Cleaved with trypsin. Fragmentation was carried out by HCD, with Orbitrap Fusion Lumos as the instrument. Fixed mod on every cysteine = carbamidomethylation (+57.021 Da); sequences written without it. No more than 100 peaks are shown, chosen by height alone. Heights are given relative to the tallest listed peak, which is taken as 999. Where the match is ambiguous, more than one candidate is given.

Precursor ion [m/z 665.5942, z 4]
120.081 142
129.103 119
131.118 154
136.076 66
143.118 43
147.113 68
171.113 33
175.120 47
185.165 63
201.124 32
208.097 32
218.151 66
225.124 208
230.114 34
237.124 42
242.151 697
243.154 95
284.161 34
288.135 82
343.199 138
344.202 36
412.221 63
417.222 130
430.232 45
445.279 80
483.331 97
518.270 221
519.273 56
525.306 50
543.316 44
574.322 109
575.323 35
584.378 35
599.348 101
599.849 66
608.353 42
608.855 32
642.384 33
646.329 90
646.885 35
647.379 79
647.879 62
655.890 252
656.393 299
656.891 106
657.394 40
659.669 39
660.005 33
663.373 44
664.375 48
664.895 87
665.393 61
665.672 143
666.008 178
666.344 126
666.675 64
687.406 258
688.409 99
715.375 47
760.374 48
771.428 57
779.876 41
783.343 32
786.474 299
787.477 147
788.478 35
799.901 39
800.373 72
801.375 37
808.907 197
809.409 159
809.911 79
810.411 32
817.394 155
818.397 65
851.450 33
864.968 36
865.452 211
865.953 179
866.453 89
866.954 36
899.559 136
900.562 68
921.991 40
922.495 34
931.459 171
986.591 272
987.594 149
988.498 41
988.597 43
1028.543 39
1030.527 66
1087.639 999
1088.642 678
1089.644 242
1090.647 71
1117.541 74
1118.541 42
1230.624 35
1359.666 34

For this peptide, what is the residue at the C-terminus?
It is arginine (R).

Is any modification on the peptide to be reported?
Nope.

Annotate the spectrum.
y1 at 175.120; int(ALG) at 242.151; int(ALG) M+1 at 243.154; y3 at 417.222; b5 at 483.331; y4 at 518.270; y4 M+1 at 519.273; b6 at 584.378; y5 at 646.329; y12^2+ at 715.375; y6 at 760.374; b15-H2O^2+ at 799.901; y7-NH3 at 800.373; y7-NH3 M+1 at 801.375; b15^2+ at 808.907; b15^2+ M+1 at 809.409; b15^2+ M+2 at 809.911; b15^2+ M+3 at 810.411; y7 at 817.394; y7 M+1 at 818.397; b16^2+ at 865.452; b16^2+ M+1 at 865.953; b16^2+ M+2 at 866.453; b16^2+ M+3 at 866.954; b17^2+ at 921.991; b17^2+ M+1 at 922.495; b10 at 988.498; b11 at 1117.541; b11 M+1 at 1118.541; b12 at 1230.624; b13 at 1359.666

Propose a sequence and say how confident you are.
{"KALGITSDSDEIEKEIIGNQTNQR": "99%"}

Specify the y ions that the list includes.
y1, y3, y4, y5, y6, y7 and y12.